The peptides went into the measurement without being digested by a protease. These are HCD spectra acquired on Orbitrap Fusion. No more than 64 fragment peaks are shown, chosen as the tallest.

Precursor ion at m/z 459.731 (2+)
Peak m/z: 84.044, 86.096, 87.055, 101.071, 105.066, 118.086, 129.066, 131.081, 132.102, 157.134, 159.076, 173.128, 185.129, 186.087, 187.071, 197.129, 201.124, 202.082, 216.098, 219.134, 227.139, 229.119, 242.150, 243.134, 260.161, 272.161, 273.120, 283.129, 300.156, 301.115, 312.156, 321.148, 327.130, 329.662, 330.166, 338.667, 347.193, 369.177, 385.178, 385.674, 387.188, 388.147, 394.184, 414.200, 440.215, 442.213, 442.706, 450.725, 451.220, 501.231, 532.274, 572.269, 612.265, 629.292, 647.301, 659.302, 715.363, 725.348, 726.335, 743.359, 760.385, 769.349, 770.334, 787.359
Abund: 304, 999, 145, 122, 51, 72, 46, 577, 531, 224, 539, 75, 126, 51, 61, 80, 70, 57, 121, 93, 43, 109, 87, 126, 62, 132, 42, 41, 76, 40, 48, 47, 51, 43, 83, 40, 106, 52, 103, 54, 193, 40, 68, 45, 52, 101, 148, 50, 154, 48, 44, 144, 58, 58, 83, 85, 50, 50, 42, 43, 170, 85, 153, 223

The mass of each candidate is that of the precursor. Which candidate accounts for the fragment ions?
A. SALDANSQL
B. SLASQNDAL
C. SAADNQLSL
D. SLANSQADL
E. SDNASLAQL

SALDANSQL, labeled A.

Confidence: confident
Peaks accounted for: 84.044 -> imm. Q-NH3 | 86.096 -> imm. L/I | 87.055 -> imm. N | 101.071 -> imm. Q | 131.081 -> a2+ | 132.102 -> y1+ | 157.134 -> int AL-CO | 159.076 -> b2+ | 185.129 -> int AL | 186.087 -> int AN | 187.071 -> int DA | 201.124 -> int LD-CO | 202.082 -> int NS | 216.098 -> int SQ | 229.119 -> int LD | 242.150 -> y2-H2O+ | 243.134 -> y2-NH3+ | 260.161 -> y2+ | 272.161 -> b3+ | 273.120 -> int ANS | 300.156 -> int ALD | 301.115 -> int DAN | 330.166 -> y3-NH3+ | 347.193 -> y3+ | 369.177 -> b4-H2O+ | 387.188 -> b4+ | 388.147 -> int DANS | 414.200 -> int LDAN | 440.215 -> b5-H2O+ | 450.725 -> p-H2O++ | 451.220 -> p-NH3++ | 532.274 -> y5+ | 572.269 -> b6+ | 629.292 -> y6-H2O+ | 647.301 -> y6+ | 659.302 -> b7+ | 743.359 -> y7-NH3+ | 760.385 -> y7+ | 769.349 -> b8-H2O+ | 770.334 -> b8-NH3+ | 787.359 -> b8+